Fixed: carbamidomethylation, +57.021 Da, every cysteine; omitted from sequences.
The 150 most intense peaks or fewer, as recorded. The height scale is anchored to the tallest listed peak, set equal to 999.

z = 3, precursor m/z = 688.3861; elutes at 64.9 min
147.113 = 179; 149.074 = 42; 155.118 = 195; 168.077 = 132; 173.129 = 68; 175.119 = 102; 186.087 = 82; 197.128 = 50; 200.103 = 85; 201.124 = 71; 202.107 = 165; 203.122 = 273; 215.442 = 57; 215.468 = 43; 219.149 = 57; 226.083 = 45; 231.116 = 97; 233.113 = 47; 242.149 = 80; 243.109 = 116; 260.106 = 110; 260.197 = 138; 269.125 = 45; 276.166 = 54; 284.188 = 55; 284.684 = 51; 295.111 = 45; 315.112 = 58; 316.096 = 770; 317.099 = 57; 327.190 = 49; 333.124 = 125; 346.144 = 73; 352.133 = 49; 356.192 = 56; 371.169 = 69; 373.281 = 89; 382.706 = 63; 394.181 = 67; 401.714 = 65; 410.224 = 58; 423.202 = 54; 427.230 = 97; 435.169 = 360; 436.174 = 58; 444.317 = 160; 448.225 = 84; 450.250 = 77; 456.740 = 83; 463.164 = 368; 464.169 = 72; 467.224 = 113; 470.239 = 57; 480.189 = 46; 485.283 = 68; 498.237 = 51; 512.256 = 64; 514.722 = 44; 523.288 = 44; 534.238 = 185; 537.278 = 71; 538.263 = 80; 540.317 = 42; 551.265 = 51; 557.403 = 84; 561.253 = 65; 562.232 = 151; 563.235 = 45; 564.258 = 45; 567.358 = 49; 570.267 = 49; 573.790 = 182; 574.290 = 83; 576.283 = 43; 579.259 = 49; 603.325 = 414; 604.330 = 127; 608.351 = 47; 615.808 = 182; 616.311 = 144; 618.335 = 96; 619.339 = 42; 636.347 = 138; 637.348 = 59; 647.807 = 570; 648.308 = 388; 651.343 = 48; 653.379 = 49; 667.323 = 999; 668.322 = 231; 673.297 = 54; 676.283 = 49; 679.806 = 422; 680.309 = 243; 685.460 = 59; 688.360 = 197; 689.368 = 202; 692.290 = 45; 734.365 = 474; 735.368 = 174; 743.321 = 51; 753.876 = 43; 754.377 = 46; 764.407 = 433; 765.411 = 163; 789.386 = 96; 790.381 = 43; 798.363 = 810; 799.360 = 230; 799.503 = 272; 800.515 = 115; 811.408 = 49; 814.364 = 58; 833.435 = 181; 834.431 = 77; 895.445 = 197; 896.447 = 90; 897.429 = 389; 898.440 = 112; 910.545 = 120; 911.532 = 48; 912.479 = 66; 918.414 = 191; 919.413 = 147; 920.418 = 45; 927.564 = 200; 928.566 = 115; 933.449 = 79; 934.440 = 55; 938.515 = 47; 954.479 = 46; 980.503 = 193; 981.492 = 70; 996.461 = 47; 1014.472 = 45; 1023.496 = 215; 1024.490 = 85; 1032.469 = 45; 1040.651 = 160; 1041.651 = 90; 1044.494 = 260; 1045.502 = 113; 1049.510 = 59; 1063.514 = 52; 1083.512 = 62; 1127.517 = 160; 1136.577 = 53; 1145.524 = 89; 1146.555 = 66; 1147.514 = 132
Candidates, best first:
* AQLHSVQMQLQNQIALIK (firm)
Chemical formula: C90H155N27O26S
Calculated mass: 2062.1357 Da
Precursor mass error: +0.4 ppm
Share of listed intensity explained: 20%
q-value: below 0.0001
Species: Ectocarpus siliculosus
Neutral mass: 2062.136 Da
Order taken from the database: A1-Q2, L3-H4
Assigned peaks:
y(1)+	147.113
y(2)+	260.197
y(3)+	373.281
y(4)+	444.317
y(5)+	557.403
y(6)+	685.460
y(7)+	799.503
y(8)+	927.564
y(9)+	1040.651
b(2)+	200.103
b(4)+	450.250
b(5)+	537.278
b(6)+	636.347
b(7)+	764.407
b(7)++	382.706
b(8)+	895.445
b(8)++	448.225
b(9)+	1023.496
b(9)++	512.256
b(13)++	753.876
b(6)-H2O+	618.335
a(6)+	608.351
int(LQN)	356.192
int(QNQ)	371.169
int(NQIA)	427.230
b(6)-H2O+ isotope	619.339
b(6)+ isotope	637.348
b(13)++ isotope	754.377
b(7)+ isotope	765.411
b(8)+ isotope	896.447
y(8)+ isotope	928.566
y(9)+ isotope	1041.651
Probable co-eluting peptide: QGM(+15.99)FVMPFM(+15.99)TR [z=2] - y(1)+ 175.119, b(2)+ 186.087, y(2)+ 276.166, b(3)+ 333.124, y(3)+ 423.202, b(4)+ 480.189, y(4)+ 570.267, b(5)+ 579.259, y(5)+ 667.323, y(6)+ 798.363, y(7)+ 897.429

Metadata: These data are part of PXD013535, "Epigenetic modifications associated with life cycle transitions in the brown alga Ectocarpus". The analysed material came from Ectocarpus siliculosus. Recorded for this sample: strain: Ec32; material: histones from isolated nuclei; extract: acid-extracted histones, SDS-PAGE gel band, protease digest. For digestion, trypsin was used. Fragmentation: HCD; instrument: Q Exactive HF-X.